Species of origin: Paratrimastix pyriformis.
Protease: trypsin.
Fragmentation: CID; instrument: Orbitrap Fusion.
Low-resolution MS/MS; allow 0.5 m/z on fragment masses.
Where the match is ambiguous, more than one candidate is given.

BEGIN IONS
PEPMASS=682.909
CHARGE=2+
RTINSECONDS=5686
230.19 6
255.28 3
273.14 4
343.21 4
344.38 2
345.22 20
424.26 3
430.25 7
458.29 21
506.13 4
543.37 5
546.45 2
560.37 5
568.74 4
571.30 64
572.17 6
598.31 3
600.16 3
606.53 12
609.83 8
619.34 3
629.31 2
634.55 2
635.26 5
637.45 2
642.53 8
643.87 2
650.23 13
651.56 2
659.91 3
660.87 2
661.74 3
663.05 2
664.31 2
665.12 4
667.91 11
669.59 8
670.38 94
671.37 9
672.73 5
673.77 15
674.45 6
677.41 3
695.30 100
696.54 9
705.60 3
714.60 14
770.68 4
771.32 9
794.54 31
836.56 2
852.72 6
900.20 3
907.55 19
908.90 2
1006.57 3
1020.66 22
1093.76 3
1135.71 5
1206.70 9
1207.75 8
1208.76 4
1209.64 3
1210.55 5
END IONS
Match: [+229.1629]-DLLVPPAASPR
P(correct): 99%
Could also be: none in contention
PTMs: a TMT 6/10/11-plex tag on the N-terminus; Cleavages seen: 7 of 10; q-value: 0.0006; From protein: Kinesin-like protein (PAPYR_725, A0ABQ8UVW2)
Annotation: 345.22 (b1); 458.29 (b2); 543.37 (a3); 571.30 (b3); 572.17 (b3 isotope); 598.31 (y6); 642.53 (a4); 670.38 (b4); 671.37 (b4 isotope); 673.77 (p-H2O^2+); 677.41 (y7-H2O); 695.30 (y7); 794.54 (y8); 836.56 (a6); 907.55 (y9); 1006.57 (b8); 1020.66 (y10); 1093.76 (b9)